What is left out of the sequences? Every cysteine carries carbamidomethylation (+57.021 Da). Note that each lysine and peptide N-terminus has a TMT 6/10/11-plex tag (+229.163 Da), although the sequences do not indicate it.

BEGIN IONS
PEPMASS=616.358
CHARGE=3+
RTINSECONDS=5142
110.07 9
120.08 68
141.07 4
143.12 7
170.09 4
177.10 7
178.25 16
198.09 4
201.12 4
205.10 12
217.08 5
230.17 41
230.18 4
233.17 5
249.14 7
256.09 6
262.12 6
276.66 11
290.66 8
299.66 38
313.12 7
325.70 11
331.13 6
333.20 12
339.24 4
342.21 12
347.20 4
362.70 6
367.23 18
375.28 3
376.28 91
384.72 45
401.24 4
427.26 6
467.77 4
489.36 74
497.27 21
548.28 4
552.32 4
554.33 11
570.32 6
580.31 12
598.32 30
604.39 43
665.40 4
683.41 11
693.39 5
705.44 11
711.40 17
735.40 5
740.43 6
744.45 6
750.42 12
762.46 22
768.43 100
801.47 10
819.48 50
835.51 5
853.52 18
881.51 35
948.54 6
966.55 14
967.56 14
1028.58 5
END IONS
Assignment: H[+15.9949]NTIGLFGGTDIK, 0.35; or none of these, 0.65
Neutral mass: 1846.052 Da
Fragment matches: 376.28 [y1+]; 489.36 [y2+]; 604.39 [y3+]; 705.44 [y4+]; 762.46 [y5+]; 819.48 [y6+]; 966.55 [y7+]; 497.27 [b2+]; 249.14 [b2++]; 598.32 [b3+]; 299.66 [b3++]; 711.40 [b4+]; 768.43 [b5+]; 384.72 [b5++]; 881.51 [b6+]; 1028.58 [b7+]; 744.45 [y5-H2O+]; 801.47 [y6-H2O+]; 401.24 [y6-H2O++]; 948.54 [y7-H2O+]; 580.31 [b3-H2O+]; 290.66 [b3-H2O++]; 693.39 [b4-H2O+]; 347.20 [b4-H2O++]; 750.42 [b5-H2O+]; 570.32 [a3+]; 683.41 [a4+]; 740.43 [a5+]; 853.52 [a6+]; 177.10 [internal FG-CO]; 205.10 [internal FG]; 217.08 [internal TD]; 262.12 [internal FGG]; 331.13 [internal GGTD]; 110.07 [imm H]; 120.08 [imm F]; 230.17 [tag ion]; 967.56 [y7+ iso1]

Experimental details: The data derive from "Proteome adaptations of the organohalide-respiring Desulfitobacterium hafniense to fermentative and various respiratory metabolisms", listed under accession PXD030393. Organism of origin: Desulfitobacterium hafniense DCB-2. Conditions of this sample: strain: DCB-2; material: cells; extract: OFF-Gel peptide fraction; fraction: 09. Peptides were produced with trypsin as the protease. Spectra were acquired by HCD fragmentation; the instrument was Orbitrap Fusion Lumos.